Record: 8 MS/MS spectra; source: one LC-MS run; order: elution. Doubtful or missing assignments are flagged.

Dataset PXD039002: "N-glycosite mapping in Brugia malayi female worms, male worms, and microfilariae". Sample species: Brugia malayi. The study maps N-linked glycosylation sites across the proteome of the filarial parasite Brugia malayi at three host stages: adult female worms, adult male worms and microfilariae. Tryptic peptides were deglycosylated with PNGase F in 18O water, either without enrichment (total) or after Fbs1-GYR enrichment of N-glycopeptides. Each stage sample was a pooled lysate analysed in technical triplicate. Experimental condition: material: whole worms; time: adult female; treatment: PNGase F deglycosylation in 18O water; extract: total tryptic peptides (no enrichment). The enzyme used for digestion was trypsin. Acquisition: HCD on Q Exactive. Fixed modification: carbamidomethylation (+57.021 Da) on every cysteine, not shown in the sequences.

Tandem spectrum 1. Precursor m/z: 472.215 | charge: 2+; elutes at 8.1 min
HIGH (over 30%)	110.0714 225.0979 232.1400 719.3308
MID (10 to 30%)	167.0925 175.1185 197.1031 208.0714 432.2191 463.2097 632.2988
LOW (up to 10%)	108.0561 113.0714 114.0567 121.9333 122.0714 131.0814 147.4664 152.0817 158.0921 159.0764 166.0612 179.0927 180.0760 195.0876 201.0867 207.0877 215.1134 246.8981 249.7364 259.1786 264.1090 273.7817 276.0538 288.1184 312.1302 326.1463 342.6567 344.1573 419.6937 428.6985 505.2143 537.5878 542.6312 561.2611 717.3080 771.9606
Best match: SHSAEAEGR
Probability correct: 99%
Also possible: -
What each peak is: 175.1185 y1 | 232.1400 y2 | 432.2191 y4 | 561.2611 y5 | 632.2988 y6 | 719.3308 y7 | 428.6985 y8^2+ | 225.0979 b2 | 312.1302 b3 | 158.0921 y1-NH3 | 215.1134 y2-NH3 | 344.1573 y3-NH3 | 419.6937 y8-H2O^2+ | 207.0877 b2-H2O | 197.1031 a2 | 463.2097 prec-H2O^2+ | 131.0814 int(SA-CO) | 159.0764 int(SA) | 201.0867 int(AE) | 288.1184 int(SAE) | 110.0714 imm H

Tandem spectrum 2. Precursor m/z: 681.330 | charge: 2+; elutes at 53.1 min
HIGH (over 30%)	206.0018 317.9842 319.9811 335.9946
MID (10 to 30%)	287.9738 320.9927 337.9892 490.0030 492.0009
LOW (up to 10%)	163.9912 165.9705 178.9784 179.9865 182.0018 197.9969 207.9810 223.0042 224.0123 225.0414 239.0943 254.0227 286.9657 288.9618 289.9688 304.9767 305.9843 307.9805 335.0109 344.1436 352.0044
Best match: DDLAEQLSNTQK
Probability correct: 60%
Also possible: -
What each peak is: 344.1436 b3

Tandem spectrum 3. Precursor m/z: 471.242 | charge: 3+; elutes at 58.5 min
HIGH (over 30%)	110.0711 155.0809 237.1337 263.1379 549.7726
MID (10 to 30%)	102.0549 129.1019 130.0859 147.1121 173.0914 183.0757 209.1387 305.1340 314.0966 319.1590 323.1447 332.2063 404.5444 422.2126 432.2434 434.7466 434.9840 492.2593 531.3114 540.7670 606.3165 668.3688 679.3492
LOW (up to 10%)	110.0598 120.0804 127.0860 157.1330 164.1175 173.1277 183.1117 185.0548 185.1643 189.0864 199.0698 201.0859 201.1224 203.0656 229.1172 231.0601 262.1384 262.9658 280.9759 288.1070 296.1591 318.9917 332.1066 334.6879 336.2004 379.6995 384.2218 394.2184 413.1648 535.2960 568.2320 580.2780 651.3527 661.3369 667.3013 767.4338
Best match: EALDDTVHVLGDK
Probability correct: 99%
Also possible: -
What each peak is: 147.1121 y1 | 262.1384 y2 | 319.1590 y3 | 432.2434 y4 | 531.3114 y5 | 668.3688 y6 | 334.6879 y6^2+ | 767.4338 y7 | 384.2218 y7^2+ | 434.7466 y8^2+ | 492.2593 y9^2+ | 549.7726 y10^2+ | 606.3165 y11^2+ | 404.5444 y11^3+ | 201.0859 b2 | 129.1019 y1-H2O | 130.0859 y1-NH3 | 540.7670 y10-H2O^2+ | 183.0757 b2-H2O | 296.1591 b3-H2O | 102.0549 a1 | 173.0914 a2 | 173.1277 int(TV-CO) | 183.1117 int(TV-H2O) | 201.1224 int(TV) | 203.0656 int(DD-CO) | 209.1387 int(VH-CO) | 229.1172 int(LD) | 231.0601 int(DD) | 237.1337 int(VH) | 314.0966 int(DDT-H2O) | 332.1066 int(DDT) | 336.2004 int(VHV) | 110.0711 imm H

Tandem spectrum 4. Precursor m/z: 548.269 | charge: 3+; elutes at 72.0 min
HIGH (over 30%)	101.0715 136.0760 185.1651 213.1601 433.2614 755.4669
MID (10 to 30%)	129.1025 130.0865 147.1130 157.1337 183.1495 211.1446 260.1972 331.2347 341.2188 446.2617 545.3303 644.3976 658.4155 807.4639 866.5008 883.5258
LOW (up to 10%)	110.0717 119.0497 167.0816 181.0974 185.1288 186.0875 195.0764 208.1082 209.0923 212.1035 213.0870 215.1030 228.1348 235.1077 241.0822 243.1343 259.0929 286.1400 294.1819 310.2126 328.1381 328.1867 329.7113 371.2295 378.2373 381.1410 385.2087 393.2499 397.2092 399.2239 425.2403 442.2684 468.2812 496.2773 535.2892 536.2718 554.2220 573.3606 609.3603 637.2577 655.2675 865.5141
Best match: EEANQTYYAALEIK
Probability correct: 90%
Also possible: -
What each peak is: 147.1130 y1 | 260.1972 y2 | 573.3606 y5 | 644.3976 y6 | 807.4639 y7 | 259.0929 b2 | 129.1025 y1-H2O | 130.0865 y1-NH3 | 371.2295 y3-H2O | 241.0822 b2-H2O | 554.2220 b5-H2O | 655.2675 b6-H2O | 385.2087 int(AALE) | 101.0715 imm Q | 136.0760 imm Y
Likely interfering peptide: LVQPIVDALK, 2+, precursor 548.34. Ions: 213.1601 b2 | 331.2347 y3 | 341.2188 b3 | 446.2617 y4 | 545.3303 y5 | 658.4155 y6 | 755.4669 y7 | 883.5258 y8

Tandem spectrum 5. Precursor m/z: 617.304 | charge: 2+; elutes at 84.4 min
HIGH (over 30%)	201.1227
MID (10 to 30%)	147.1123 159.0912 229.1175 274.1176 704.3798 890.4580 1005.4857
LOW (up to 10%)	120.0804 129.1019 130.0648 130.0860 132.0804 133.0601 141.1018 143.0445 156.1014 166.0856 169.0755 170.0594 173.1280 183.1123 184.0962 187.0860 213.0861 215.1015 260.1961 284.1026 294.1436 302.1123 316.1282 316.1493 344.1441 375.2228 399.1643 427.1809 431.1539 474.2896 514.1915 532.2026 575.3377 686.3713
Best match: DIDWETVDLK
Probability correct: 99%
Also possible: -
What each peak is: 147.1123 y1 | 260.1961 y2 | 375.2228 y3 | 474.2896 y4 | 575.3377 y5 | 704.3798 y6 | 890.4580 y7 | 1005.4857 y8 | 229.1175 b2 | 344.1441 b3 | 129.1019 y1-H2O | 130.0860 y1-NH3 | 686.3713 y6-H2O | 201.1227 a2 | 316.1493 a3 | 215.1015 int(VD) | 274.1176 int(DW-CO) | 302.1123 int(DW) | 316.1282 int(WE) | 431.1539 int(DWE) | 532.2026 int(DWET) | 159.0912 imm W

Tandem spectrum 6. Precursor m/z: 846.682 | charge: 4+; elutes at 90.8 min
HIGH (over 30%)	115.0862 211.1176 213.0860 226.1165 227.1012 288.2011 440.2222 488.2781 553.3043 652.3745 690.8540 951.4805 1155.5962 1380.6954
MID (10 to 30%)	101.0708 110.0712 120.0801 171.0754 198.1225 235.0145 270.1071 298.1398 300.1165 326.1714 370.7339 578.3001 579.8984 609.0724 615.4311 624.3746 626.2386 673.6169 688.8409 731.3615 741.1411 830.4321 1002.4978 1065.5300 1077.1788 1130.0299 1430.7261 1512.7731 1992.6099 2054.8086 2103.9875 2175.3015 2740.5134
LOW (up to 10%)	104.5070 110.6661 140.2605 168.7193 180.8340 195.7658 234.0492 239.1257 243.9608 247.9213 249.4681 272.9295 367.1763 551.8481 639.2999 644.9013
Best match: ARPDIVPSDGGPDVVESALQPQPEVVQDAEIR
Probability correct: 90%
Also possible: -
What each peak is: 288.2011 y2 | 488.2781 y4 | 731.3615 y6 | 830.4321 y7 | 1155.5962 y10 | 578.3001 y10^2+ | 1380.6954 y12 | 690.8540 y12^2+ | 440.2222 b4 | 553.3043 b5 | 652.3745 b6 | 951.4805 b9 | 1065.5300 b11 | 639.2999 b13^2+ | 688.8409 b14^2+ | 1002.4978 b20^2+ | 211.1176 b2-NH3 | 624.3746 a6 | 198.1225 int(QP-CO) | 213.0860 int(PD) | 226.1165 int(QP) | 227.1012 int(PE) | 270.1071 int(GPD) | 300.1165 int(PSD) | 326.1714 int(PDI) | 101.0708 imm Q

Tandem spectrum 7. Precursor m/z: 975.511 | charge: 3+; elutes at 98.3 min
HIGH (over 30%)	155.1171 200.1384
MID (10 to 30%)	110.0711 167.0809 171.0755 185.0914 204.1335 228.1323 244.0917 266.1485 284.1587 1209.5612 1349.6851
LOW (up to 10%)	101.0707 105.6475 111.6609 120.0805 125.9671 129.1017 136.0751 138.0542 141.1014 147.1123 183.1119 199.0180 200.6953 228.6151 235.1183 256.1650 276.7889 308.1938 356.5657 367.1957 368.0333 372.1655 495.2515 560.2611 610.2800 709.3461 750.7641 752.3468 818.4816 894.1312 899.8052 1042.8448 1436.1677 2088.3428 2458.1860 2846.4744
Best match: NIPSVVFSHPPLGTVGLTEAQAVDQYGK
Probability correct: 90%
Also possible: -
What each peak is: 147.1123 y1 | 204.1335 y2 | 367.1957 y3 | 495.2515 y4 | 610.2800 y5 | 709.3461 y6 | 1209.5612 y11 | 228.1323 b2 | 129.1017 y1-H2O | 200.1384 a2 | 266.1485 int(PSV-H2O) | 284.1587 int(PSV) | 308.1938 int(PPL) | 372.1655 int(FSH) | 101.0707 imm Q | 110.0711 imm H | 120.0805 imm F | 136.0751 imm Y

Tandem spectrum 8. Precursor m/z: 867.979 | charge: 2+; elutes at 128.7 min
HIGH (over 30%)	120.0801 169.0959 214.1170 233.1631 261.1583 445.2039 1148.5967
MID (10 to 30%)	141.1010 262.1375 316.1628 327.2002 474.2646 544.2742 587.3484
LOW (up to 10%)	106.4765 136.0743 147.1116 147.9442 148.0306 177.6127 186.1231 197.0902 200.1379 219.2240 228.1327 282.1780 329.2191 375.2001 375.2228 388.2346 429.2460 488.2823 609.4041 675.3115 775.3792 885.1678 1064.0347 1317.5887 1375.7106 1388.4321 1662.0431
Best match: FIVNLPAFEVMVIDK
Probability correct: 99%
Also possible: -
What each peak is: 147.1116 y1 | 262.1375 y2 | 375.2228 y3 | 1148.5967 y10 | 1375.7106 y12 | 261.1583 b2 | 474.2646 b4 | 587.3484 b5 | 233.1631 a2 | 141.1010 int(PA-CO) | 169.0959 int(PA) | 186.1231 int(VN-CO) | 200.1379 int(NL-CO) | 214.1170 int(VN) | 228.1327 int(NL) | 282.1780 int(LPA) | 316.1628 int(PAF) | 327.2002 int(IVN) | 429.2460 int(LPAF) | 445.2039 int(PAFE) | 544.2742 int(PAFEV) | 675.3115 int(PAFEVM) | 120.0801 imm F